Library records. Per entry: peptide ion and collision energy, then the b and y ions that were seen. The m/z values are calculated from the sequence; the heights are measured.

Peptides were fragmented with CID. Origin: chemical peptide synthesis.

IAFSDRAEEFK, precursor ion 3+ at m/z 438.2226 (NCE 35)
185.1284 ... 6 b2
294.1812 ... 3 y2
419.2289 ... 4 b4
491.2354 ... 5 y8 2+
510.2433 ... 2 b9 2+
564.7697 ... 100 y9 2+
600.2882 ... 18 y10 2+

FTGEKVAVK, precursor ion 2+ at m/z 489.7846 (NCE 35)
147.1128 ... 11 y1
246.1812 ... 6 y2
249.1234 ... 21 b2
272.6945 ... 2 y5 2+
317.2183 ... 8 y3
365.7265 ... 52 y7 2+
367.1976 ... 1 b7 2+
416.2867 ... 93 y4
435.1874 ... 7 b4
544.3817 ... 15 y5
563.2824 ... 4 b5
662.3508 ... 8 b6
673.4243 ... 7 y6
730.4457 ... 100 y7
733.3879 ... 12 b7
831.4935 ... 12 y8
832.4564 ... 37 b8

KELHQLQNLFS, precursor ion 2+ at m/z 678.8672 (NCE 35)
253.1183 ... 2 y2
371.2289 ... 2 b3
375.2189 ... 2 b6 2+
480.2453 ... 2 y4
496.2696 ... 7 b8 2+
508.2878 ... 7 b4
552.8116 ... 36 b9 2+
608.3038 ... 4 y5
626.3458 ... 100 b10 2+
636.3464 ... 6 b5
721.3879 ... 2 y6
749.4304 ... 7 b6
849.4465 ... 3 y7
877.4890 ... 8 b7
986.5054 ... 3 y8
991.5320 ... 3 b8
1099.5895 ... 1 y9
1104.6160 ... 7 b9
1228.6321 ... 2 y10

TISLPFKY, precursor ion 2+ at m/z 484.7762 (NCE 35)
182.0812 ... 4 y1
215.1390 ... 29 b2
302.1711 ... 4 b3
310.1761 ... 2 y2
394.2393 ... 2 b7 2+
415.2551 ... 5 b4
457.2445 ... 2 y3
554.2973 ... 28 y4
659.3763 ... 1 b6
667.3813 ... 5 y5
754.4134 ... 100 y6
787.4713 ... 8 b7

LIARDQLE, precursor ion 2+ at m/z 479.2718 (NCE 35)
148.0604 ... 16 y1
227.1754 ... 25 b2
227.6604 ... 3 b4 2+
261.1445 ... 14 y2
298.2125 ... 2 b3
349.2032 ... 7 b6 2+
366.1878 ... 4 y6 2+
389.2031 ... 3 y3
405.7452 ... 29 b7 2+
422.7298 ... 5 y7 2+
454.3136 ... 6 b4
504.2300 ... 2 y4
569.3406 ... 5 b5
660.3311 ... 6 y5
697.3992 ... 29 b6
731.3682 ... 100 y6
810.4832 ... 54 b7
844.4523 ... 3 y7

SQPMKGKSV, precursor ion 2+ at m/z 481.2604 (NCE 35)
205.1183 ... 3 y2
216.0979 ... 30 b2
373.7151 ... 40 y7 2+
379.2049 ... 2 b7 2+
390.2347 ... 3 y4
422.7209 ... 10 b8 2+
444.1911 ... 1 b4
518.3297 ... 2 y5
629.3076 ... 2 b6
746.4229 ... 100 y7
757.4025 ... 8 b7

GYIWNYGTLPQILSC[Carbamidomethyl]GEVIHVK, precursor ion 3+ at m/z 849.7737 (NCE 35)
334.1761 ... 6 b3
496.3242 ... 1 y4
520.2554 ... 5 b4
571.3054 ... 2 y10 2+
595.3926 ... 1 y5
634.2984 ... 4 b5
724.4352 ... 2 y6
740.4030 ... 24 y13 2+
781.4567 ... 6 y7
797.3617 ... 22 b6
875.9797 ... 100 y16 2+
941.4873 ... 2 y8
955.4308 ... 1 b8
957.5113 ... 53 y17 2+
1014.5328 ... 58 y18 2+
1028.5193 ... 4 y9
1068.5149 ... 3 b9
1107.5724 ... 85 y19 2+
1141.6034 ... 2 y10
1151.5699 ... 2 b20 2+
1164.1145 ... 8 y20 2+

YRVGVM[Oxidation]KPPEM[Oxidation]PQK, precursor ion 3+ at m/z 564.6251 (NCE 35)
275.1714 ... 5 y2
320.1717 ... 5 b2
372.2242 ... 5 y3
373.1811 ... 5 y6 2+
421.7075 ... 100 y7 2+
425.7338 ... 10 b7 2+
474.2602 ... 21 b8 2+
476.2616 ... 5 b4
485.7549 ... 3 y8 2+
519.2595 ... 15 y4
559.2726 ... 5 y9 2+
575.3300 ... 13 b5
587.3079 ... 10 b10 2+
660.8256 ... 23 b11 2+
686.8518 ... 5 y12 2+
709.3520 ... 8 b12 2+
722.3654 ... 41 b6
745.3549 ... 23 y6
773.3812 ... 18 b13 2+
842.4077 ... 54 y7
850.4604 ... 41 b7

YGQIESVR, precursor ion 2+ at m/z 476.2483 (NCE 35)
175.1190 ... 17 y1
221.0921 ... 12 b2
274.1874 ... 10 y2
302.1767 ... 1 y5 2+
349.1506 ... 66 b3
361.2194 ... 44 y3
366.2060 ... 40 y6 2+
394.7167 ... 8 y7 2+
462.2347 ... 28 b4
490.2620 ... 92 y4
591.2773 ... 13 b5
603.3461 ... 100 y5
678.3093 ... 2 b6
731.4046 ... 18 y6
777.3777 ... 7 b7
788.4261 ... 23 y7

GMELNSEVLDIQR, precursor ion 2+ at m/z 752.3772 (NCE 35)
303.1775 ... 9 y2
318.1118 ... 6 b3
416.2616 ... 14 y3
431.1959 ... 6 b4
531.2885 ... 43 y4
537.2829 ... 3 y9 2+
545.2388 ... 6 b5
593.8250 ... 8 y10 2+
632.2708 ... 7 b6
644.3726 ... 54 y5
658.3463 ... 12 y11 2+
723.8665 ... 3 y12 2+
743.4410 ... 100 y6
761.3134 ... 3 b7
860.3818 ... 22 b8
872.4836 ... 18 y7
959.5156 ... 32 y8
973.4659 ... 25 b9
1073.5586 ... 30 y9
1088.4928 ... 11 b10
1186.6426 ... 10 y10
1201.5769 ... 10 b11
1315.6852 ... 2 y11
1329.6355 ... 7 b12

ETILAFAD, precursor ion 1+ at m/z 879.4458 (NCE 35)
344.1816 ... 3 b3
423.1874 ... 5 y4
457.2657 ... 14 b4
528.3028 ... 47 b5
536.2715 ... 16 y5
649.3555 ... 8 y6
675.3712 ... 88 b6
746.4083 ... 100 b7
750.4033 ... 4 y7

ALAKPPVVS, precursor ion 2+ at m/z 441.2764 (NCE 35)
185.1284 ... 11 b2
205.1183 ... 10 y2
256.1656 ... 3 b3
384.2605 ... 4 b4
388.7551 ... 100 b8 2+
405.7578 ... 2 y8 2+
498.2922 ... 8 y5
626.3872 ... 3 y6
677.4344 ... 28 b7
697.4243 ... 33 y7
776.5029 ... 22 b8

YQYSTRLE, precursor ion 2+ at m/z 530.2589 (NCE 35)
261.1445 ... 3 y2
292.1292 ... 55 b2
384.6980 ... 1 y6 2+
400.1903 ... 1 b6 2+
417.2456 ... 3 y3
448.7273 ... 5 y7 2+
455.1925 ... 11 b3
456.7323 ... 8 b7 2+
518.2933 ... 8 y4
605.3253 ... 23 y5
768.3887 ... 100 y6
799.3734 ... 5 b6
912.4574 ... 5 b7

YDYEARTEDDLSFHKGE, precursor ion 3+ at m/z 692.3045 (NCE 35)
235.6215 ... 2 y4 2+
279.0975 ... 10 b2
309.1557 ... 2 y5 2+
333.1768 ... 8 y3
352.6718 ... 4 y6 2+
399.6745 ... 2 b6 2+
409.2138 ... 14 y7 2+
442.1609 ... 13 b3
466.7273 ... 12 y8 2+
470.2358 ... 12 y4
514.7196 ... 5 b8 2+
524.2407 ... 4 y9 2+
571.2035 ... 6 b4
572.2331 ... 4 b9 2+
588.7620 ... 8 y10 2+
617.3042 ... 24 y5
629.7466 ... 12 b10 2+
639.2858 ... 12 y11 2+
642.2406 ... 14 b5
704.3362 ... 20 y6
717.3364 ... 7 y12 2+
729.8046 ... 5 b12 2+
752.8550 ... 25 y13 2+
798.3417 ... 10 b6
803.3388 ... 5 b13 2+
817.4203 ... 37 y7
871.8683 ... 5 b14 2+
899.3893 ... 100 b7
932.4472 ... 7 y8
935.9158 ... 7 b15 2+
956.4214 ... 39 y16 2+
964.4265 ... 11 b16 2+
1028.4320 ... 4 b8
1047.4741 ... 4 y9
1143.4589 ... 10 b9
1258.4858 ... 10 b10
1371.5699 ... 2 b11
1605.6704 ... 1 b13